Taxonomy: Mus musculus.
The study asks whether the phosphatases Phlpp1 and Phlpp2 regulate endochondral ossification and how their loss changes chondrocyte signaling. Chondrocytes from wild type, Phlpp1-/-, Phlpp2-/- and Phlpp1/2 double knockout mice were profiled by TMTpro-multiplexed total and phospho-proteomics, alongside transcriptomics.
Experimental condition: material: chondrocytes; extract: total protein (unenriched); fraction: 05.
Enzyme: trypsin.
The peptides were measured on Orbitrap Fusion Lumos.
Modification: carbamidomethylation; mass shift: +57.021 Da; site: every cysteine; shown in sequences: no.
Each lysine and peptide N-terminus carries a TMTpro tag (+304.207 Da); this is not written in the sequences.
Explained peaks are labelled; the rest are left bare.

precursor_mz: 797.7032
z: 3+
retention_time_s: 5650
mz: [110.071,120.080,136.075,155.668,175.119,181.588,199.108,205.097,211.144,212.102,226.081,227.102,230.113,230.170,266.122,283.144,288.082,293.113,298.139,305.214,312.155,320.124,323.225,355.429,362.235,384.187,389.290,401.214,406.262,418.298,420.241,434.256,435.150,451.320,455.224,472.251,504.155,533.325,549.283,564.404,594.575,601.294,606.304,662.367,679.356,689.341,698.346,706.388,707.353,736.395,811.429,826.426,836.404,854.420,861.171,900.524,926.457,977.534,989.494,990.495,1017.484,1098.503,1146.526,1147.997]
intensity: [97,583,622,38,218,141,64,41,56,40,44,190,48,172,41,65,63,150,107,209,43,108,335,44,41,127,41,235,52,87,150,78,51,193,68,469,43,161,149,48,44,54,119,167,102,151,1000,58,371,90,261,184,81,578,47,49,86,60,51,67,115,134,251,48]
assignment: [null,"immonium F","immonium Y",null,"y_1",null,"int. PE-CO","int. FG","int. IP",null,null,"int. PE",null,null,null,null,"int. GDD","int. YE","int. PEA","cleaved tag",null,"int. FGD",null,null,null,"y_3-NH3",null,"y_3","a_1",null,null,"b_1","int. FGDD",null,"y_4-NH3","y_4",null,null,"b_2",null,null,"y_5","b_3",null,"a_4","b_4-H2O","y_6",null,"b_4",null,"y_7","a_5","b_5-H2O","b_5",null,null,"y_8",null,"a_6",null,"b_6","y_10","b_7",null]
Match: EDGTFYEFGDDIPEAPER, probability 99%
Modifications: only the fixed ones
Formula: C100[13C]7H152N22[15N]2O38
Precursor mass error: +0.1 ppm
Protein match: Asparagine--tRNA ligase, cytoplasmic (Nars1, Q8BP47)
Precursor neutral mass: 2390.088 Da
Order not shown by the fragments: G9-D10, P16-E17